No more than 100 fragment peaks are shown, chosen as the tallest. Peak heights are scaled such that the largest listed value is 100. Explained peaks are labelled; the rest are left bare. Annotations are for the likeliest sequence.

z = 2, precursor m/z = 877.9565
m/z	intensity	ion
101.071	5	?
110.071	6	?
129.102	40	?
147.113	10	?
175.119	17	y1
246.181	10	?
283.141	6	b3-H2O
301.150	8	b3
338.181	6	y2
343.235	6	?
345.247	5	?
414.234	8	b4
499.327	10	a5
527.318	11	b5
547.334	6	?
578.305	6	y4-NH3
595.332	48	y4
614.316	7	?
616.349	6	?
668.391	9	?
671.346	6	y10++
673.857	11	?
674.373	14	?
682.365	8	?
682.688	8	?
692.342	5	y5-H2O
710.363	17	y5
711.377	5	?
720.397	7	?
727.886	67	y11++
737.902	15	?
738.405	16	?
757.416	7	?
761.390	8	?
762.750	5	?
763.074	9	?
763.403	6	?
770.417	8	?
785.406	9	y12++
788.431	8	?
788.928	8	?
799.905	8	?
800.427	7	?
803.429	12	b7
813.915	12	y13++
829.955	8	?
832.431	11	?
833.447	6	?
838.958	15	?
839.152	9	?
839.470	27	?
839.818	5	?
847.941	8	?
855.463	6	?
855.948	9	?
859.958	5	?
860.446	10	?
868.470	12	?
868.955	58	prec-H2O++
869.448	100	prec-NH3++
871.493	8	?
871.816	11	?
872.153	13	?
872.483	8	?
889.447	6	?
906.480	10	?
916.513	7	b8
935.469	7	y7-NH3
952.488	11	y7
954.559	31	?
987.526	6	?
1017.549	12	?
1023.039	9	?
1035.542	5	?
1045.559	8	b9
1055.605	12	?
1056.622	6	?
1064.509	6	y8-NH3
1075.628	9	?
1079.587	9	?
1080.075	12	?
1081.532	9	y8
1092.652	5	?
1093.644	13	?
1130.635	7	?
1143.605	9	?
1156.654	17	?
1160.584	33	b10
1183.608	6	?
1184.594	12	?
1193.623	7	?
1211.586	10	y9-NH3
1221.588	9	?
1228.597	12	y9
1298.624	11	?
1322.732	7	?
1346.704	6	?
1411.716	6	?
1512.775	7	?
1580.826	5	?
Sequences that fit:
- KGDLLFEIEDTRYR 99%
Modifications: none; Elemental formula: C78H123N21O25; Theoretical neutral mass: 1753.8999 Da; Error: -0.8 ppm; Share of listed intensity explained: 42%; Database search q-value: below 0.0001; Taxon: Akkermansia muciniphila; Order not shown by the fragments: T11-R12
Probably co-isolated: DVRNYLAGKLTDKTTPAEALQVVK (3+), giving 147.113 is y1, 246.181 is y2, 761.390 is b6, 832.431 is b7, 889.447 is b8, 954.559 is y9, 1017.549 is b9, 1055.605 is y10, 1130.635 is b10, 1156.654 is y11, 1346.704 is b12

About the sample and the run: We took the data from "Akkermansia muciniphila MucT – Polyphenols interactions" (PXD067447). Taxon: Akkermansia muciniphila ATCC BAA-835. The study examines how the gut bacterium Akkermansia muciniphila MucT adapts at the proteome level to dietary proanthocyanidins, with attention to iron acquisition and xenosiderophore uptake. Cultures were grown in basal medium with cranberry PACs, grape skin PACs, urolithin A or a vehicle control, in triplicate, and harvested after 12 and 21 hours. Experimental condition: strain: MucT (ATCC BAA-835); material: cells; medium: basal medium; treatment: vehicle control; time: 21 h. Peptides were produced with trypsin as the protease. Mass spectrometer Orbitrap Exploris 480, fragmentation HCD.